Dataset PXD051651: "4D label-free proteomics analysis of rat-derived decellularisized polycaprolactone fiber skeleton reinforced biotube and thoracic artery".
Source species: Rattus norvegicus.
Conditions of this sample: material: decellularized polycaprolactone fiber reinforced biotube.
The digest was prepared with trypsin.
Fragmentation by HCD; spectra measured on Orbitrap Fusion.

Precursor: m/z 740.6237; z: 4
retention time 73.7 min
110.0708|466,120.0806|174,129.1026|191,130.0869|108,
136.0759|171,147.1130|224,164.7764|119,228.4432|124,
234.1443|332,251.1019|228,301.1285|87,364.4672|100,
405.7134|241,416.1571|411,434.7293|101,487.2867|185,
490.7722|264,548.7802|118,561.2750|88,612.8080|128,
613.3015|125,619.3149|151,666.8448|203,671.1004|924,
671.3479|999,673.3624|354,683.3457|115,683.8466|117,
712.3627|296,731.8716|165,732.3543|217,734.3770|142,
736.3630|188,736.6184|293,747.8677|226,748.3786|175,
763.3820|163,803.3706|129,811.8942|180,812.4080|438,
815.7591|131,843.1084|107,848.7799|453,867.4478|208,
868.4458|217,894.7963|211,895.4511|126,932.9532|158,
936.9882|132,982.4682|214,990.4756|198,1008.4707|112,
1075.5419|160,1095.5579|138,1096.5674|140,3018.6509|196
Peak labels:
147.1130,y1
234.1443,y2
487.2867,y5
673.3624,y6
405.7134,y7(2+)
867.4478,y8
490.7722,y9(2+)
1095.5579,y10
612.8080,y11(2+)
815.7591,y21(3+)
848.7799,y22(3+)
671.1004,y23(4+)
416.1571,b3
619.3149,b10(2+)
683.3457,b11(2+)
747.8677,b12(2+)
811.8942,b13(2+)
868.4458,b14(2+)
932.9532,b15(2+)
990.4756,b16(2+)
1075.5419,b18(2+)
129.1026,y1-18
130.0869,y1-17
803.3706,b13-17(2+)
251.1019,a2
736.3630,precursor-17(4+)
301.1285,int YH
110.0708,immonium H
136.0759,immonium Y
671.3479,y23(4+) M+1
683.8466,b11(2+) M+1
736.6184,precursor-17(4+) M+1
1096.5674,y10 M+1
Peptide: DYHVERPLLNQEQLEDLGHWGPVSK - high, 99%
Theoretical neutral mass: 2958.4624 Da
Matched intensity: 69%
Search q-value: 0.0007
Protein: RCG25530, isoform CRA_c (Slc26a6, A6I392)
Position in protein: 30-54
Taxon: Rattus norvegicus
Stretches of unproven order: D1-Y2, E5-N10, G21-V23